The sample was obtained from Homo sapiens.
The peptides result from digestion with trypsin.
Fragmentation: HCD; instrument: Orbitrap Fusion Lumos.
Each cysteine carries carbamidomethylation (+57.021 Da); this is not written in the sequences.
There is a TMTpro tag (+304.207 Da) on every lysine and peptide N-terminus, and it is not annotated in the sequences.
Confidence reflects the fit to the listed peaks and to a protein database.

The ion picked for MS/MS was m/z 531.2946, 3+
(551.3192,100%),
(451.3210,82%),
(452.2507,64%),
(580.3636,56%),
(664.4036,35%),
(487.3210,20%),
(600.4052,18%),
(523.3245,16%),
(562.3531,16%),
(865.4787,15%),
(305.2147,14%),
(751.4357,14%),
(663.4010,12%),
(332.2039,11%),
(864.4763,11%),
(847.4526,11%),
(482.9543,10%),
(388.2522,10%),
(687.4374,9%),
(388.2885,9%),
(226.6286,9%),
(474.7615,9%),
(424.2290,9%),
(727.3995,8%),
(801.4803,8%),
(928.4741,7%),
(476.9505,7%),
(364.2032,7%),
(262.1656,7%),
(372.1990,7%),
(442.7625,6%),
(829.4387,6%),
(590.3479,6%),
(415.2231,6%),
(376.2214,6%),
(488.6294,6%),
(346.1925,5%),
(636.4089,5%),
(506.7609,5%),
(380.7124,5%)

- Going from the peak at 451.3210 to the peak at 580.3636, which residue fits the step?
  Observed difference: 129.0426. Matching residue: glutamate (E). Residue mass: 129.0426.

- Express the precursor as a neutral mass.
  Neutral mass: 1590.862 Da; formula: (m/z − 1.00728) × 3.

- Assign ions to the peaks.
  305.2147: intact tag, 332.2039: y3-CH4SO++, 364.2032: y3++, 451.3210: y1, 452.2507: b1, 487.3210: b2-CH4SO, 523.3245: a2, 551.3192: b2, 562.3531: y2-H2O, 580.3636: y2, 600.4052: b3-CH4SO, 636.4089: a3, 663.4010: y3-CH4SO, 664.4036: b3, 687.4374: b4-CH4SO, 727.3995: y3, 751.4357: b4, 801.4803: b5-CH4SO, 864.4763: y5-CH4SO, 865.4787: b5, 928.4741: y5

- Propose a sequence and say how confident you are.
  * M[Oxidation]VLSNM[Oxidation]EK - 99%

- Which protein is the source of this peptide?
  Inositol monophosphatase 1 (IMPA1, P29218), residues 174 to 181.

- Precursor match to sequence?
  Calculated m/z: 531.2942; error: +0.8 ppm.

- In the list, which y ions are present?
  y1, y2, y3 and y5.